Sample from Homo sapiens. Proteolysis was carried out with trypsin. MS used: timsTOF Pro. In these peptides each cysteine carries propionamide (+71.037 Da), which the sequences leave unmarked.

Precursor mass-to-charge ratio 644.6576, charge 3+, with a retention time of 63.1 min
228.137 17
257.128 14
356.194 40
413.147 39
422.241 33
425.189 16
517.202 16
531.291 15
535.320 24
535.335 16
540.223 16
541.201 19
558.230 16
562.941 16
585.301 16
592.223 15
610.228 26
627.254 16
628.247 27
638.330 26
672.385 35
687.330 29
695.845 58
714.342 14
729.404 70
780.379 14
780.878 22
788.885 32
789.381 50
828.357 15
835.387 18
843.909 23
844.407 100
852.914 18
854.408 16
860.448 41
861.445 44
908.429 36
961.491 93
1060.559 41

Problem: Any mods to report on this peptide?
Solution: Nope.

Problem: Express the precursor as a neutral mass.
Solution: It is 1930.951 Da, since (m/z − 1.00728) × 3 gives that value.

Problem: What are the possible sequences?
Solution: VQQWDSQVTMGHLFQK 99%

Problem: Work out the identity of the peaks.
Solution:
228.137 b(2)
356.194 b(3)
422.241 y(3)
517.202 int QWDS
535.320 y(4)
558.230 int QQWD
638.330 y(11)²⁺
672.385 y(5)
687.330 y(12)-NH3²⁺
695.845 y(12)²⁺
729.404 y(6)
788.885 y(13)²⁺
789.381 y(13)²⁺ 13C
843.909 y(14)-H2O²⁺
844.407 y(14)-NH3²⁺
852.914 y(14)²⁺
860.448 y(7)
861.445 y(7) 13C
908.429 y(15)-NH3²⁺
961.491 y(8)
1060.559 y(9)